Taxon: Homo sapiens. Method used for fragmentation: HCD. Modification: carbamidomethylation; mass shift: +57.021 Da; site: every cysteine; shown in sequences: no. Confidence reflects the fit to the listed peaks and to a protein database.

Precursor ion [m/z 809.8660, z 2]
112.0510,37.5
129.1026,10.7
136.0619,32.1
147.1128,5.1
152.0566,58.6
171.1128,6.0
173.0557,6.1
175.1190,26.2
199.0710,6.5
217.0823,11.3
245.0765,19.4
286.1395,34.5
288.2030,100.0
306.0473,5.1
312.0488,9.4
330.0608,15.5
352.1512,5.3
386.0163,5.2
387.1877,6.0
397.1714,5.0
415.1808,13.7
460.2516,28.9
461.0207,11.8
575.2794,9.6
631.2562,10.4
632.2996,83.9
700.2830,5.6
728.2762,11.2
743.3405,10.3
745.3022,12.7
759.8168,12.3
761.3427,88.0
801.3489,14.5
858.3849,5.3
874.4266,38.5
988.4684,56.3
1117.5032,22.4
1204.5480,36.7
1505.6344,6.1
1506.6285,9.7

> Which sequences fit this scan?
#1 IGDESENLEGDGDLR (secure, 99%)

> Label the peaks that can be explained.
175.1190 is y1, 288.2030 is y2, 460.2516 is y4, 575.2794 is y5, 632.2996 is y6, 761.3427 is y7, 874.4266 is y8, 988.4684 is y9, 1117.5032 is y10, 1204.5480 is y11, 1505.6344 is y14, 171.1128 is b2, 286.1395 is b3, 415.1808 is b4, 631.2562 is b6, 745.3022 is b7, 858.3849 is b8, 397.1714 is b4-18, 728.2762 is b7-17, 387.1877 is a4, 801.3489 is parent-17^2+, 173.0557 is int(GD), 199.0710 is int(ES-18), 217.0823 is int(ES), 245.0765 is int(DE), 1506.6285 is y14 iso1

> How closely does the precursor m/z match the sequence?
Calculation gives m/z 809.8632, hence an error of +3.5 ppm.

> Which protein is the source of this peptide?
Histone-lysine N-methyltransferase EHMT2 (EHMT2, Q96KQ7), residues 89 to 103.

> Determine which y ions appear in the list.
y1, y2, y4, y5, y6, y7, y8, y9, y10, y11 and y14.

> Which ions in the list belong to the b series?
b2, b3, b4, b6, b7 and b8.